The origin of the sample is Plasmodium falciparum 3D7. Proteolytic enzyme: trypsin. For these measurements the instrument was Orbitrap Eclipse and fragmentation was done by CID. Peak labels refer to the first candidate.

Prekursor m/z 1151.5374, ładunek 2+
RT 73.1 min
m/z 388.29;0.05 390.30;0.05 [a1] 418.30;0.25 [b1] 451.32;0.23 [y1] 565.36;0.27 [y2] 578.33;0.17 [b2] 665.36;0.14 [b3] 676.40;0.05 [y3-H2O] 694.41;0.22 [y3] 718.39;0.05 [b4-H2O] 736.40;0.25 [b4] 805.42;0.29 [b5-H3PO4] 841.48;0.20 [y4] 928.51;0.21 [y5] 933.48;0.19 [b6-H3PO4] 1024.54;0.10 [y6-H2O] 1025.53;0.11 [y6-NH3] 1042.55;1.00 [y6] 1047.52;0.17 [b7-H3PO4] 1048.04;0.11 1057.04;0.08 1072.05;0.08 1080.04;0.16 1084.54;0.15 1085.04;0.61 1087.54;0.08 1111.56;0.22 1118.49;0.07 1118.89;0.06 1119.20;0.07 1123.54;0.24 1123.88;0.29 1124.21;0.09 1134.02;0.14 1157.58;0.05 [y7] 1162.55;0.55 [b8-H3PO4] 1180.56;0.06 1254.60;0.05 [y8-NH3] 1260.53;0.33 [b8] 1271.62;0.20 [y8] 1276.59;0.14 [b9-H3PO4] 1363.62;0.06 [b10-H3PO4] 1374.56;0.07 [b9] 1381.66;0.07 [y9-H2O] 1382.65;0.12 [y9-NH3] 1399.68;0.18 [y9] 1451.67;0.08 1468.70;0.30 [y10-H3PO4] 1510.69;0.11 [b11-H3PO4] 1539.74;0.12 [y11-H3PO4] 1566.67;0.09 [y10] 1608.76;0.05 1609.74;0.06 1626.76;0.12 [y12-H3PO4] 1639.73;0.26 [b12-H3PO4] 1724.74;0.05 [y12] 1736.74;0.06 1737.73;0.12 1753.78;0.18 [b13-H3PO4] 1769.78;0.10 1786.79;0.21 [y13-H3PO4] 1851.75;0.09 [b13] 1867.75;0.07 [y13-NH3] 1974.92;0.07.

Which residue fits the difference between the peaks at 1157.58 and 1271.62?
Taking the difference yields 114.04, in agreement with asparagine (N), residue mass 114.04.

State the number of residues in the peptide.
14 amino acid residues.

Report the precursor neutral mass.
The expression (m/z − 1.00728) × 2 evaluates to 2301.060 Da.

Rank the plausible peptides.
(+304.21)-LC(+57.02)SAS(+79.97)QNDNSFENK(+304.21)
Probability: 99%

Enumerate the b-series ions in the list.
b1, b2, b3, b4, b8, b9 and b13.

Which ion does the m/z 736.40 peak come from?
The peak at m/z 736.40 comes from b4, that is, the first 4 residues (LCSA), charge 1+.